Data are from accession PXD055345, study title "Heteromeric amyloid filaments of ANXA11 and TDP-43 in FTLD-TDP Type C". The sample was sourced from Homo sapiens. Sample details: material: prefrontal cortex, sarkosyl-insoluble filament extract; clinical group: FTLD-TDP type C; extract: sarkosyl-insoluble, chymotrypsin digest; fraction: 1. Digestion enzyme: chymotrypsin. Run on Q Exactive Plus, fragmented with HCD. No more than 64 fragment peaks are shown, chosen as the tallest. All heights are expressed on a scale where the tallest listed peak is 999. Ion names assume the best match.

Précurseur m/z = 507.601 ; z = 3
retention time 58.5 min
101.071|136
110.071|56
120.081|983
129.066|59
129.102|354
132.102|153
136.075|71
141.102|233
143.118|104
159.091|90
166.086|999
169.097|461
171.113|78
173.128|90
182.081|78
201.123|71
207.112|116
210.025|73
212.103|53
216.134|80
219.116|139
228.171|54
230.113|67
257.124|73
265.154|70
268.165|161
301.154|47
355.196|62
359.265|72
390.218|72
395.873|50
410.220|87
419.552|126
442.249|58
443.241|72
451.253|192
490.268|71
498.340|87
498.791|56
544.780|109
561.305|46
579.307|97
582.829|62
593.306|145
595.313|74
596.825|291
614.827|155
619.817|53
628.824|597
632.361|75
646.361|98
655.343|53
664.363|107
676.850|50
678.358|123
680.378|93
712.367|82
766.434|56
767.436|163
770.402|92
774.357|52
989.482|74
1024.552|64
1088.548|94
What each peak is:
  166.086 y1
  265.154 y2
  676.850 y13 2+
  169.097 b2
  268.165 b3
  355.196 b4
  655.343 b7
  712.367 b8
  593.306 b12 2+
  628.824 b13 2+
  678.358 b14 2+
  619.817 b13-H2O 2+
  141.102 a2
  143.118 AV-CO internal
  171.113 AV internal
  216.134 SK internal
  120.081 F immonium
Best match: PAVSKGDGM[Oxidation]RGLAVF
Estimated probability: 99%
Alternative assignments: nothing close
Modified residues: oxidation on M9
Calculated mass: 1519.7817 Da
Matched intensity: 49%
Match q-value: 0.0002
Neutral mass: 1519.781 Da
Order not fixed by the main ion series: P1-A2, K5-D7, M9-L12